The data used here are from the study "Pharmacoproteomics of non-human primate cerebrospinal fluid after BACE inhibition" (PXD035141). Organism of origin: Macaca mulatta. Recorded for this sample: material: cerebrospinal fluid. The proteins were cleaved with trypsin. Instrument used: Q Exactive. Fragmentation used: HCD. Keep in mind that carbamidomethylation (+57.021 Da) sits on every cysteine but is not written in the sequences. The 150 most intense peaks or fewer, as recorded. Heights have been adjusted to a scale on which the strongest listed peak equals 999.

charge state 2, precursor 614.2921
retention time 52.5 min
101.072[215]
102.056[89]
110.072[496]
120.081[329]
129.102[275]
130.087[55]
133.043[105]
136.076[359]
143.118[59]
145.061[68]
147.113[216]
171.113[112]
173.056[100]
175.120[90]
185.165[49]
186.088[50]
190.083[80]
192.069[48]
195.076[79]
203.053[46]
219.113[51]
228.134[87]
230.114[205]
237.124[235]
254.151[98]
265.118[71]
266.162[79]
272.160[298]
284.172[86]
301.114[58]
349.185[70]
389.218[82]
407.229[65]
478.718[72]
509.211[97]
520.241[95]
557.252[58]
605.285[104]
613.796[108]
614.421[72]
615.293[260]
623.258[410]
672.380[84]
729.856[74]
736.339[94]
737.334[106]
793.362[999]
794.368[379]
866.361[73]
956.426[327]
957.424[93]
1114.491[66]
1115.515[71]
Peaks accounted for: 175.120 (y1+ +R), 349.185 (y3+ +SS), 509.211 (y4+ +C), 623.258 (y5+ +N), 736.339 (y6+ +I), 793.362 (y7+ +G), 956.426 (y8+ +Y), 478.718 (y8++), 1114.491 (y10+ +GT), 171.113 (b2+ +LG), 272.160 (b3+ +T), 520.241 (y9-H2O++), 254.151 (b3-H2O+), 143.118 (a2+), 605.285 (prec-H2O++), 228.134 (int(IN)), 237.124 (int(TY-CO)), 265.118 (int(TY)), 133.043 (immonium C(cam)), 136.076 (immonium Y), 794.368 (y7+ iso1), 957.424 (y8+ iso1)
Ranking:
#1 LGTYGINCSSR [0.99]
PTMs: only the fixed ones
Precursor mass error: -1.4 ppm
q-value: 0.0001
Neutral mass: 1226.570 Da
Order not fixed by the main ion series: none